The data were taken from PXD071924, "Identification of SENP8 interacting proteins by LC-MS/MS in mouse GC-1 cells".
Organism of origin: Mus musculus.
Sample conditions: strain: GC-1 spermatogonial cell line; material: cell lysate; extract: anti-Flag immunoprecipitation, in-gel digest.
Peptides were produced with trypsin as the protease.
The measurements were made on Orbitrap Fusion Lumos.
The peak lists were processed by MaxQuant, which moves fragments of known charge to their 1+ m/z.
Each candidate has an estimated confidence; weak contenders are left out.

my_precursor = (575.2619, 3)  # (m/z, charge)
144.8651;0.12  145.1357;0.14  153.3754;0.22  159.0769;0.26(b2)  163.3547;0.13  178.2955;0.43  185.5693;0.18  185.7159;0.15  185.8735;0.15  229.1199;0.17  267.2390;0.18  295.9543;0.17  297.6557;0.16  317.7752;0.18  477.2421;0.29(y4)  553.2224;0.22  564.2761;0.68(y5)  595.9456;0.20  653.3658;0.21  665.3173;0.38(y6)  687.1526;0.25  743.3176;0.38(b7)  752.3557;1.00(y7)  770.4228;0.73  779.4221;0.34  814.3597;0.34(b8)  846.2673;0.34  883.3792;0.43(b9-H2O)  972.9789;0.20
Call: SAPKEDDASASTSQSSR (confidence 0.90)
Formula: C66H110N22O32
Precursor error: -1.0 ppm
Bonds covered: 7 of 16
Protein match: Eukaryotic translation initiation factor 4B (Eif4b, Q8BGD9)
Neutral mass: 1722.764 Da
Order not fixed by the main ion series: S1-A2, P3-D7, S9-A10, Q14-R17